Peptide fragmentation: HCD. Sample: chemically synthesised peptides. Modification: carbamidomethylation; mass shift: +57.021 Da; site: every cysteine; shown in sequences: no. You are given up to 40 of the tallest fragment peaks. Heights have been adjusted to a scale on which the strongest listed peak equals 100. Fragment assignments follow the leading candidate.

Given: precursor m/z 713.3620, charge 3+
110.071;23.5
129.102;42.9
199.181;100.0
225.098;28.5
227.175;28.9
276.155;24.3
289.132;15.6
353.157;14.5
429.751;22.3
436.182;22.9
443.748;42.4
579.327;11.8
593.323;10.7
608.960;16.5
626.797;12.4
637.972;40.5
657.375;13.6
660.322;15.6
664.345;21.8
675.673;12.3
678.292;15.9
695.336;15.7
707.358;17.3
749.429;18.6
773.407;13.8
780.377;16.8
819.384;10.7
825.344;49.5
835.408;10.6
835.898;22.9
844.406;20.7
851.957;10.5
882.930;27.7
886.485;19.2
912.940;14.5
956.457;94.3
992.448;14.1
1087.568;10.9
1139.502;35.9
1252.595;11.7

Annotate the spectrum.
110.071 imm(H)
199.181 a2
225.098 internal SH
227.175 b2
276.155 y2
289.132 internal CK
353.157 internal SHQ
436.182 y3
443.748 b8^2+
579.327 b5
593.323 b11^2+
608.960 y15^3+
626.797 y10^2+
637.972 y16^3+
657.375 b12^2+
678.292 internal PYECK
695.336 y11^2+
707.358 precursor-H2O^3+
749.429 b7
780.377 y13^2+
825.344 y6
835.408 y14-H2O^2+
835.898 y14-NH3^2+
844.406 y14^2+
851.957 b15^2+
886.485 b8
912.940 y15^2+
956.457 y16^2+
1139.502 y9
1252.595 y10

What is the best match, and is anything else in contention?
LISHQGIHIGEKPYECKE (confident)